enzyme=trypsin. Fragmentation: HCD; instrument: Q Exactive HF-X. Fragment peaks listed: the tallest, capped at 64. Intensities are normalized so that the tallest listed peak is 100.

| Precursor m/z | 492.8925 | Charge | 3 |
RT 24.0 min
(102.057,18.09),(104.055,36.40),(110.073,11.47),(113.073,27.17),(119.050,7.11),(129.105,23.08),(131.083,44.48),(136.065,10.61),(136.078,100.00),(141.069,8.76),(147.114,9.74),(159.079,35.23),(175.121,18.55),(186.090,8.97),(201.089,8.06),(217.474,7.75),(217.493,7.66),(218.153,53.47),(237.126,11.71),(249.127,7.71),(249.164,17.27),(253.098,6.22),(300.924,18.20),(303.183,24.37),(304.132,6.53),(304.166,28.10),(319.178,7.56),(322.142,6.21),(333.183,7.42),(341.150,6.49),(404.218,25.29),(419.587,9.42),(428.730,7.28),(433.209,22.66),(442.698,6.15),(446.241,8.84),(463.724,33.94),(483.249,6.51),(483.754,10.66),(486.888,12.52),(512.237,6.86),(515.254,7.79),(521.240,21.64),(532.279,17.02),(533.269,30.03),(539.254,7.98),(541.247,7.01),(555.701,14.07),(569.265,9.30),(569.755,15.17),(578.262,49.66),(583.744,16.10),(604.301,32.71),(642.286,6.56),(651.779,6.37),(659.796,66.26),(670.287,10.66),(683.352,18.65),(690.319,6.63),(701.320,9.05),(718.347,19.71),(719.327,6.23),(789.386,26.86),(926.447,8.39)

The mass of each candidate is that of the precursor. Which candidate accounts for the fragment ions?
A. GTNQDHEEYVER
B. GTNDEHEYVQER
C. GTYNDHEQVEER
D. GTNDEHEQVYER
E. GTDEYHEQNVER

Candidate C, GTYNDHEQVEER. Per candidate, the matched b and y ions number 4 for A, 4 for B, 12 for C, 4 for D and 4 for E.

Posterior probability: 0.99
Ion assignments:
| m/z | ion |
|---|---|
| 136.078 | imm. Y |
| 659.796 | y10++ |
| 578.262 | y9++ |
| 131.083 | a2 |
| 159.079 | b2 |
| 463.724 | y7++ |
| 304.166 | y2 |
| 789.386 | y6 |
| 433.209 | y3 |
| 521.240 | y8++ |
| 175.121 | y1 |
| 102.057 | imm. E |
| 532.279 | y4 |
| 569.755 | y9-NH3++ |
| 486.888 | prec-H2O+++ |
| 110.073 | imm. H |
| 569.265 | y9-H2O++ |
| 701.320 | y11-H2O++ |
| 141.069 | b2-H2O |
| 926.447 | y7 |
| 515.254 | y4-NH3 |
| 512.237 | y8-H2O++ |
| 304.132 | b3-H2O |
| 651.779 | b11++ |
| 253.098 | int(DH) |
| 322.142 | b3 |